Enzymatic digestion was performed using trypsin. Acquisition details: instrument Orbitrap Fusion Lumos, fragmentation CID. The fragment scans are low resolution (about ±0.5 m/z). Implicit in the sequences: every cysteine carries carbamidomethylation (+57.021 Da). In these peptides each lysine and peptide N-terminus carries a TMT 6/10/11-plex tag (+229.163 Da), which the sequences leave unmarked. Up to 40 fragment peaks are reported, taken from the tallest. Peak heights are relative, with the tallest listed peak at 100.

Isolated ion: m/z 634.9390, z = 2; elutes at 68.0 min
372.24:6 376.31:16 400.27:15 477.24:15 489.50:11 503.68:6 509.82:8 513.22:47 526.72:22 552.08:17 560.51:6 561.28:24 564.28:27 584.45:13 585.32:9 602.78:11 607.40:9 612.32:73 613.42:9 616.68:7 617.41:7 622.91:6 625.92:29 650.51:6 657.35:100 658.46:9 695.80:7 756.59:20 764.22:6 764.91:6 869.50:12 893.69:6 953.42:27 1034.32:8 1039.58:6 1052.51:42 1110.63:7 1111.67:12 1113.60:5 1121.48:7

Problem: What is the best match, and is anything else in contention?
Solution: GLLVPALK (99%)

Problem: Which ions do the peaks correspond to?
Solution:
* 376.31 = y1
* 489.50 = y2
* 560.51 = y3
* 657.35 = y4
* 756.59 = y5
* 869.50 = y6
* 400.27 = b2
* 513.22 = b3
* 612.32 = b4
* 893.69 = b7
* 372.24 = a2
* 584.45 = a4
* 625.92 = p-H2O 2+
* 613.42 = b4 isotope
* 658.46 = y4 isotope

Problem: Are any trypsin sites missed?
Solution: None.

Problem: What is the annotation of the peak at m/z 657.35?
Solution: mz=657.35; ion=y4; description=the last 4 residues (PALK), charge 1+

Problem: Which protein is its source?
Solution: Son of sevenless homolog 1 (Sos1, Q62245), residues 21 to 28.

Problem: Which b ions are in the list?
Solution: b2, b3, b4 and b7.